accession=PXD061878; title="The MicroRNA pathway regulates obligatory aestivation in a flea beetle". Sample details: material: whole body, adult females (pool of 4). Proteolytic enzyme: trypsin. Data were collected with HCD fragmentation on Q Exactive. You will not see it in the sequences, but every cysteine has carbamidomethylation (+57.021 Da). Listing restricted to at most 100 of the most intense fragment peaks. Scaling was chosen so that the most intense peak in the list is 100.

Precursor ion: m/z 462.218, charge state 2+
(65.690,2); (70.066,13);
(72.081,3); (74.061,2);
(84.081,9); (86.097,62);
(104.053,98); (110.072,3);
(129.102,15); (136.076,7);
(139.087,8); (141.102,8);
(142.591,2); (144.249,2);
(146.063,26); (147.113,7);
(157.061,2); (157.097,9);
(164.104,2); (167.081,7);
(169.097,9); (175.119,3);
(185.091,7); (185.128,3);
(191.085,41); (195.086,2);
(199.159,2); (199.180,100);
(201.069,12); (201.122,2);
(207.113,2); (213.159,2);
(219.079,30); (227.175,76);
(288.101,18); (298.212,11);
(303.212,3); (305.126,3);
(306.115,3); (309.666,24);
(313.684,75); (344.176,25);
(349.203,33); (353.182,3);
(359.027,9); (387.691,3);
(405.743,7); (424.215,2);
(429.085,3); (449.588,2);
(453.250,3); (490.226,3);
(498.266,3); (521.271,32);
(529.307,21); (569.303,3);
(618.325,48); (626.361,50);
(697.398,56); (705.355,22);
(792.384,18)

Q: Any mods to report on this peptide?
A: No, nothing to report.

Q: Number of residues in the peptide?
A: 8 residues in total.

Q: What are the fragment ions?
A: [(104.053, "imm. M"), (618.325, "y5+"), (191.085, "a2+"), (521.271, "y4+"), (219.079, "b2+"), (344.176, "y6-H2O++"), (309.666, "y5++"), (705.355, "y6+"), (288.101, "b3-H2O+"), (792.384, "y7+"), (129.102, "y1-H2O+"), (70.066, "imm. P"), (201.069, "b2-H2O+"), (84.081, "imm. K-NH3"), (136.076, "imm. Y"), (147.113, "y1+"), (306.115, "b3+"), (353.182, "y6++"), (387.691, "y7-H2O++"), (424.215, "y3+")]

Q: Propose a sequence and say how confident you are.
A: MSSPPNYK - very strong, 99%

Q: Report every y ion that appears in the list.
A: y1, y3, y4, y5, y6 and y7.

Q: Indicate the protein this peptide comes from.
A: transketolase (PSYICH_LOCUS14143, A0A9P0DD90), residues 303 to 310.

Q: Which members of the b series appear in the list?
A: b2 and b3.

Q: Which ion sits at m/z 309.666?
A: m/z 309.666, ion y5++, the last 5 residues (PPNYK), charge 2+.